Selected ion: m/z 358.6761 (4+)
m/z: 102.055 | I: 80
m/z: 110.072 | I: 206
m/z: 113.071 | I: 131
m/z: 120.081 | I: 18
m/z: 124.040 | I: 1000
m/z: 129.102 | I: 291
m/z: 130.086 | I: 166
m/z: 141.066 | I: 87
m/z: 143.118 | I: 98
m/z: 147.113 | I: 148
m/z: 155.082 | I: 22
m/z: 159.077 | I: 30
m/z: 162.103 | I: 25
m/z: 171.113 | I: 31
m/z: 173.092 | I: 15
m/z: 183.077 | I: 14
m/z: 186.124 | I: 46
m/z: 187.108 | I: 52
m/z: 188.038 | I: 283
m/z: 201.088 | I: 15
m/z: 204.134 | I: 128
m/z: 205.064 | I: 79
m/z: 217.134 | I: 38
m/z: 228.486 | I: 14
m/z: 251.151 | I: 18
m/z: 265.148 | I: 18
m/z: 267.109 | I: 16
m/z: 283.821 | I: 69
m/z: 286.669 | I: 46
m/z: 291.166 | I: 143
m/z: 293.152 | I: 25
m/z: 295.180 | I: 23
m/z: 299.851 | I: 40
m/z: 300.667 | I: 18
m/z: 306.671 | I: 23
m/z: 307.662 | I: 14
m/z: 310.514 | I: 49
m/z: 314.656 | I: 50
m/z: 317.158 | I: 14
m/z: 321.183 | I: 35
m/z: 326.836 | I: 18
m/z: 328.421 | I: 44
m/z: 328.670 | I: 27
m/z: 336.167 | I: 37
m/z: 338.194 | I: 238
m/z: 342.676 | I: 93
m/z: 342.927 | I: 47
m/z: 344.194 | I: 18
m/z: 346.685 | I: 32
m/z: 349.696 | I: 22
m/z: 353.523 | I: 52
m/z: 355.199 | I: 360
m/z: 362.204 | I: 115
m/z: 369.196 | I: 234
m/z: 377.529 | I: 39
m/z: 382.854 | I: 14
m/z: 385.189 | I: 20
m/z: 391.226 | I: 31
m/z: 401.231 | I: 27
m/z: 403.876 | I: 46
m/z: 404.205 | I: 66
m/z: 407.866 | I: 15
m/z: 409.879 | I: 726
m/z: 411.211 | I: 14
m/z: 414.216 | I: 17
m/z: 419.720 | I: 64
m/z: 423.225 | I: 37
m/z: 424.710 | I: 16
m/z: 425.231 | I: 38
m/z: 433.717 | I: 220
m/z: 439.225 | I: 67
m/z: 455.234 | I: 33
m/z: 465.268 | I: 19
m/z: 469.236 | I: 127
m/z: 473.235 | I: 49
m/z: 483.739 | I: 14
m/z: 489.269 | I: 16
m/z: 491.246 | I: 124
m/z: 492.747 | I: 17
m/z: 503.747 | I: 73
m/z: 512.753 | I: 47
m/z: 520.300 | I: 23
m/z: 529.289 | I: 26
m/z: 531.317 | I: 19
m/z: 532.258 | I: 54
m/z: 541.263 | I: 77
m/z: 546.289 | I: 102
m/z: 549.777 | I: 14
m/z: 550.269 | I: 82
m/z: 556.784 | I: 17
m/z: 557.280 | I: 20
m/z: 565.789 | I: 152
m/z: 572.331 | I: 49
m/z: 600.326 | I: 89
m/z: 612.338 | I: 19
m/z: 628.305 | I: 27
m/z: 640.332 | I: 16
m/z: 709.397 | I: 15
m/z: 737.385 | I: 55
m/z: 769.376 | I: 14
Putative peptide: GM[Oxidation]PFRQAHEASGK, 0.99
Mods: oxidation on M2
Formula: C60H94N20O19S
Theoretical neutral mass: 1430.6725 Da
Precursor error: +2.0 ppm
Share of listed intensity explained: 41%
Bond coverage: 8 of 12
From protein: Argininosuccinate lyase (ASL, P04424)
Position in protein: 381-393
Organism: Homo sapiens
Neutral mass: 1430.675 Da
Stretches of unproven order: G1-M2, F4-A7
Fragment annotation:
Imm-E	102.055
Imm-H	110.072
Imm-F	120.081
y1-18	129.102
y1-17	130.086
b2-64	141.066
y1	147.113
y4-17^2+	173.092
y2-18	186.124
y2-17	187.108
y2	204.134
b2	205.064
y3	291.166
y11^4+	307.662
y6^2+	314.656
precursor-64^4+	342.676
precursor-64^4+ iso1	342.927
y4-18	344.194
y4	362.204
y10^3+	377.529
b4-64	385.189
int(PFR)	401.231
y11^3+	409.879
y5-18	473.235
y9-17^2+	483.739
y5	491.246
int(PFRQ)	529.289
y10-18^2+	556.784
y10-17^2+	557.280
y10^2+	565.789
int(PFRQA)	600.326
y6	628.305
int(PFRQAH)	737.385

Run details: The sample was taken from Homo sapiens. Proteomic profiling of purified human hepatocytes and the HepG2 hepatoma cell line. Runs appear to include lysate (L) and trypsin-digest (T) preparations across several sample batches. Sample details: method: Q Exactive, LC-MS/MS. The protease used was trypsin. The spectra were recorded with HCD fragmentation.